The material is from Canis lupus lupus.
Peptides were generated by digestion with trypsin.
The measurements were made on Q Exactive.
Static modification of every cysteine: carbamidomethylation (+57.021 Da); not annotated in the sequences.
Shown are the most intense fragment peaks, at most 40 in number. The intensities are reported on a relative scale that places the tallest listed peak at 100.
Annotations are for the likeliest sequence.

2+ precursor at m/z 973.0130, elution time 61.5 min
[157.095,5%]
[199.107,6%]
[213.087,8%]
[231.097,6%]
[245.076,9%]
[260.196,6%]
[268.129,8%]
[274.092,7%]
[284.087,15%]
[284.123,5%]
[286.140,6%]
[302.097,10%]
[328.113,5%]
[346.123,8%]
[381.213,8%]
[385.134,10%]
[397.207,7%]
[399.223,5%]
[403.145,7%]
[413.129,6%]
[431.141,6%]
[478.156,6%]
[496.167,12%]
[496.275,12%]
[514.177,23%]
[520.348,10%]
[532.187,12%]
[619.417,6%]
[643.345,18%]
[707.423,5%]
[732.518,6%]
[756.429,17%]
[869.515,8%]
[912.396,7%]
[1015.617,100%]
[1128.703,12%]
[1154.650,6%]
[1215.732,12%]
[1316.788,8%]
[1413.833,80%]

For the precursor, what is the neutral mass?
The neutral mass is 1944.011 Da, from (m/z − 1.00728) × 2.

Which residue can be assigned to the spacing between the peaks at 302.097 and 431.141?
The difference is 129.044, which corresponds to glutamate (E), residue mass 129.043.

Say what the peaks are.
260.196 [y2], 520.348 [y4], 619.417 [y5], 1015.617 [y9], 1128.703 [y10], 1215.732 [y11], 1316.788 [y12], 1413.833 [y13], 707.423 [y13++], 302.097 [b3], 431.141 [b4], 532.187 [b5], 284.087 [b3-H2O], 413.129 [b4-H2O], 514.177 [b5-H2O], 912.396 [b9-H2O], 403.145 [a4], 199.107 [TP internal], 213.087 [ET-H2O internal], 231.097 [ET internal], 245.076 [DE internal], 268.129 [PTS-H2O internal], 284.123 [PAD internal], 286.140 [PTS internal], 328.113 [DET-H2O internal], 346.123 [DET internal], 397.207 [IPAD internal], 399.223 [PTSI internal], 496.275 [PTSIP internal], 643.345 [PADIVF internal]

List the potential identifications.
EGDETPTSIPADIVFIIK
Chance of being right: 99%

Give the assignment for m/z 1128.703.
The identity of the m/z 1128.703 peak is y10: the last 10 residues (IPADIVFIIK), charge 1+.

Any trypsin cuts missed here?
No.

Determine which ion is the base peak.
m/z 1015.617, ion y9, the last 9 residues (PADIVFIIK), charge 1+.